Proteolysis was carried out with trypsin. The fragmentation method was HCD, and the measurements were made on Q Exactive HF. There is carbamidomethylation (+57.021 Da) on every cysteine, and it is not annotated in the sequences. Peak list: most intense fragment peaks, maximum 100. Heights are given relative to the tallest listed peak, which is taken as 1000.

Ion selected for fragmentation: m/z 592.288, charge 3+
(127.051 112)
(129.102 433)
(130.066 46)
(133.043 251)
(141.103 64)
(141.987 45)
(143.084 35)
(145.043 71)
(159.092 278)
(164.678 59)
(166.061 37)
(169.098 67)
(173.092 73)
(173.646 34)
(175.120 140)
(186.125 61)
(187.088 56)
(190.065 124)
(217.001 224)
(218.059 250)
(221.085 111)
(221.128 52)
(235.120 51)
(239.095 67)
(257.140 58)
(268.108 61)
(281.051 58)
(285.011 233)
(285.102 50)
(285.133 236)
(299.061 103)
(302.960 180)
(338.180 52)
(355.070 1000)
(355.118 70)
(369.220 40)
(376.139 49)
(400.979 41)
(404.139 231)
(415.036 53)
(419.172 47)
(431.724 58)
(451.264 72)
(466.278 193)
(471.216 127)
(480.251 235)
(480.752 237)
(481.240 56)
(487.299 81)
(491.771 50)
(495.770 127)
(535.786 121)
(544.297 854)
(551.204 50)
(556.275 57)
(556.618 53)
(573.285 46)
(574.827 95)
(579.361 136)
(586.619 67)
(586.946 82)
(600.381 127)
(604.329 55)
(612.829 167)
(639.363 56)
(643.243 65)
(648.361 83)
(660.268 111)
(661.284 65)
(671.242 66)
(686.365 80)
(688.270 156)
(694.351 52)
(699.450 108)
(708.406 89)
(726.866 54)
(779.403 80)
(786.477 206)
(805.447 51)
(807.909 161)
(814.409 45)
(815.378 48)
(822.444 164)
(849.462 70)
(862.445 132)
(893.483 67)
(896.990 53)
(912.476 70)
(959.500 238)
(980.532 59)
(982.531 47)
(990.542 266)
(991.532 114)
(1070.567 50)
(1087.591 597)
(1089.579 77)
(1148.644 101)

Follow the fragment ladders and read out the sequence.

Precursor: m/z 592.288; charge: 3+; neutral mass: 1773.842 Da.

The y-ion series, read from the C-terminus, with a start of 19.018 (water plus a proton):
y(n) 466.278: +447.260 = a gap, left open
y(n) 579.361: +113.083 = L/I
y(n) 708.406: +129.045 = E
y(n) 822.444: +114.038 = N
y(n) 893.483: +71.039 = A
y(n) 990.542: +97.059 = P
y(n) 1087.591: +97.049 = P
Between the last y ion and the whole peptide (MH+): 687.26 = a gap, left open

For the b series, read from the N-terminus and start from a proton (1.007):
b2 218.059: +217.052 = possibly C(+57.02) + G (order not shown)
b3 404.139: +186.080 = W
b4 551.204: +147.065 = F
b5 688.270: +137.066 = H

Combined: (217.052 Da)WFHPPANEL(447.260 Da). These steps give only the mass of each gap. L stands for leucine or isoleucine, which have the same mass.

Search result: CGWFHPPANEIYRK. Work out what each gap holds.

217.052: C[Carbamidomethyl]G, 217.052 by calculation
447.260: YRK, 447.259 by calculation
Whole peptide: calculated 1773.841 Da, measured 1773.842.

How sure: very high
Fragment assignments: 129.102: y1-H2O | 133.043: a1 | 159.092: Imm-W | 190.065: a2 | 218.059: b2 | 376.139: a3 | 404.139: b3 | 466.278: y3 | 471.216: internal WFH | 495.770: y8 2+ | 535.786: y9-NH3 2+ | 544.297: y9 2+ | 551.204: b4 | 579.361: y4 | 586.619: p-NH3 3+ | 612.829: y10 2+ | 660.268: a5 | 686.365: y11 2+ | 688.270: b5 | 708.406: y5 | 779.403: y12 2+ | 807.909: y13 2+ | 822.444: y6 | 893.483: y7 | 990.542: y8 | 1070.567: y9-NH3 | 1087.591: y9